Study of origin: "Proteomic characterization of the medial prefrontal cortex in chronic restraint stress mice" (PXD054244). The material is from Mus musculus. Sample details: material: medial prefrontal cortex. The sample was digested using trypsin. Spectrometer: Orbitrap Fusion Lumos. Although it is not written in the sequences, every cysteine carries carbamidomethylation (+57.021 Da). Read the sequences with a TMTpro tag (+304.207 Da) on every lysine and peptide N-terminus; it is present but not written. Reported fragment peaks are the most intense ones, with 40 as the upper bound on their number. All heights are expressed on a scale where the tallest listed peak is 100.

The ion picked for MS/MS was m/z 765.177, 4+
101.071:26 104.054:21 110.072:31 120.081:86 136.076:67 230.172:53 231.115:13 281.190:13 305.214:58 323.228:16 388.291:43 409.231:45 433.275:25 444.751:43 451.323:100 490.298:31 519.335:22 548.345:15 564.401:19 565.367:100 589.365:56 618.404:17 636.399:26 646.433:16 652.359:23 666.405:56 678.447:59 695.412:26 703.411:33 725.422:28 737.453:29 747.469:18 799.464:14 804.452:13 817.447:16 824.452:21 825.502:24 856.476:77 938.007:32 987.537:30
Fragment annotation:
451.323 → y1
565.367 → y2
678.447 → y3
433.275 → b1
490.298 → b2
589.365 → b3
703.411 → b4
817.447 → b5
725.422 → b8++
856.476 → b10++
938.007 → b11++
987.537 → b12++
548.345 → y2-NH3
231.115 → int VM
695.412 → int KFD
824.452 → int EKFD
101.071 → immonium Q
104.054 → immonium M
120.081 → immonium F
136.076 → immonium Y
305.214 → whole tag
Peptide call: QGVNNAEKFDYVMQFLNK
Confidence in the match: confident, 99%
Chemical formula: C120[13C]21H220N28[15N]6O38S
Backbone bonds with an ion: 12 of 17
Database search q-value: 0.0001
Protein's organism: Mus musculus
Order not shown by the fragments: A6-K8, F9-D10, M13-F15